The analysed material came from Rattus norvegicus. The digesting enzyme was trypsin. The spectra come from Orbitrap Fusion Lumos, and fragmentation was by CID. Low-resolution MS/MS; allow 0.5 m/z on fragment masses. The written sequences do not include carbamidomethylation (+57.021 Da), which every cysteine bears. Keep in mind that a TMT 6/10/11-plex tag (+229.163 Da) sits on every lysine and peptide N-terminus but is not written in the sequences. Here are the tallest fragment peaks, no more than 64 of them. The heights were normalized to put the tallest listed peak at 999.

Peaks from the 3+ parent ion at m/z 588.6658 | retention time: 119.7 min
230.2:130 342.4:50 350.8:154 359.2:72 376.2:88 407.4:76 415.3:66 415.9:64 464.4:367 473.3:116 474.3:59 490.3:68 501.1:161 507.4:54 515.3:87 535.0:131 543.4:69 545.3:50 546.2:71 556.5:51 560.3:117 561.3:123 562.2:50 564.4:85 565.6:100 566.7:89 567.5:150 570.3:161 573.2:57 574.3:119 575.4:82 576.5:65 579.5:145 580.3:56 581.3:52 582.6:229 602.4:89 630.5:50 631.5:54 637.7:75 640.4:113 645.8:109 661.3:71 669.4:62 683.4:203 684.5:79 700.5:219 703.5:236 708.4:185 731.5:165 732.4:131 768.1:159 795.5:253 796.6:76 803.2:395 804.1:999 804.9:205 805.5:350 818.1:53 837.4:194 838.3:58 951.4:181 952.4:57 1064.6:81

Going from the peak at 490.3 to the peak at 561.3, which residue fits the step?
Gap: 71.0 | Match: alanine (A) | Residue mass: 71.0

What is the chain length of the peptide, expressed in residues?
Number of residues: 11.

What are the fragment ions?
350.8 = y4 2+ | 359.2 = b1 | 407.4 = y5 2+ | 464.4 = y6 2+ | 490.3 = b2 | 515.3 = y2-NH3 | 561.3 = b3 | 562.2 = b3 M+1 | 582.6 = p-H2O 3+ | 602.4 = y8 2+ | 700.5 = y4 | 703.5 = y10 2+ | 708.4 = b4 | 795.5 = b10 2+ | 837.4 = b5 | 838.3 = b5 M+1 | 951.4 = b6 | 952.4 = b6 M+1 | 1064.6 = b7

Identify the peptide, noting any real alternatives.
EMAFENIPAKR
Estimated probability: 0.99

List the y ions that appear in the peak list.
y4, y5, y6, y8 and y10.

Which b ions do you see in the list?
b1, b2, b3, b4, b5, b6, b7 and b10.

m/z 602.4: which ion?
The peak at m/z 602.4 belongs to y8 2+, i.e. the last 8 residues (FENIPAKR), charge 2+.